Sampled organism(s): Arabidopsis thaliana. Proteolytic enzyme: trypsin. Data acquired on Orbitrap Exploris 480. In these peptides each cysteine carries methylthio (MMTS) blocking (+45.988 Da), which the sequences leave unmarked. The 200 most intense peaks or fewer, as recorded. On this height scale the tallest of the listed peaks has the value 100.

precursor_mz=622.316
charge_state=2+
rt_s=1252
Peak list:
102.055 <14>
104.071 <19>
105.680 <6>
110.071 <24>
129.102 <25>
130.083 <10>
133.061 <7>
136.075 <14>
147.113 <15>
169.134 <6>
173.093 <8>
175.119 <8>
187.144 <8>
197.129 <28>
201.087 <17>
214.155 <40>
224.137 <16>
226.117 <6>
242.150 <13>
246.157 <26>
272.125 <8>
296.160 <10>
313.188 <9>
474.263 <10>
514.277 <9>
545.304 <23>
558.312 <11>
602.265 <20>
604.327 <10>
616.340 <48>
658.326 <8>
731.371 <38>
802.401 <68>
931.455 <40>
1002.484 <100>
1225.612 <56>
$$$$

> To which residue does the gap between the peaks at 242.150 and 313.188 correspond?
Gap: 71.038 | Match: alanine (A) | Residue mass: 71.037

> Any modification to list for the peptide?
Negative.

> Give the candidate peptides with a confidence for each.
QLAEADAAVEAR (prob. 99%)

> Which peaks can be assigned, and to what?
175.119,y1
246.157,y2
474.263,y4
545.304,y5
616.340,y6
731.371,y7
802.401,y8
931.455,y9
1002.484,y10
242.150,b2
313.188,b3
224.137,b2-18
296.160,b3-17
214.155,a2
173.093,internal-AE-28
201.087,internal-AE
272.125,internal-AEA
102.055,E immonium